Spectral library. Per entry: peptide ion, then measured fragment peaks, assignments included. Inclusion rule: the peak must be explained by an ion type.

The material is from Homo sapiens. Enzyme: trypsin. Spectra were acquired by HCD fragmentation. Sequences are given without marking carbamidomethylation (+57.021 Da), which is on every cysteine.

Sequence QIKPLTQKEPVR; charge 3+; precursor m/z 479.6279
175.1198 35 y1
197.1299 11 int PV
214.1567 13 a2
224.1396 7 b2-H2O
314.6942 8 y5(2+)
371.2409 91 y3
473.6243 70 precursor-H2O(3+)
473.9554 100 precursor-NH3(3+)
482.2739 9 y4-H2O
500.2855 58 y4
525.3135 14 b9-NH3(2+)
525.8059 14 y9-NH3(2+)
534.3172 29 y9(2+)
563.3613 8 b5-NH3
598.3668 32 y10(2+)
628.3781 50 y5
756.4461 12 y6
Estimated confidence: 0.99

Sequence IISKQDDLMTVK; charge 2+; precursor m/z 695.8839
101.0715 2 imm. Q
104.0533 8 imm. M
129.1024 70 y1-H2O
130.0865 15 y1-NH3
147.1129 33 y1
173.1292 5 int IS-CO
198.1241 10 int SK-H2O
199.1807 100 a2
201.1239 8 int IS
216.1345 51 int SK
227.1756 36 b2
229.1191 3 int DL
246.1815 21 y2
314.2076 8 b3
347.2292 22 y3
478.2697 9 y4
539.2831 18 y9(2+)
570.3636 8 b5
573.7956 6 y10-H2O(2+)
574.2903 3 y10-NH3(2+)
582.8006 77 y10(2+)
591.3513 17 y5
639.3436 26 y11(2+)
685.3875 3 b6
686.8798 8 precursor-H2O(2+)
706.3859 11 y6
800.4193 11 b7
821.4072 26 y7
913.4896 11 b8
931.4587 12 y8-H2O
932.4418 12 y8-NH3
949.4653 56 y8
1044.5449 6 b9
1077.5676 14 y9
1127.5724 5 b10-H2O
1145.5957 3 b10
1146.5743 8 y10-H2O
1164.5958 81 y10
Estimated confidence: 0.99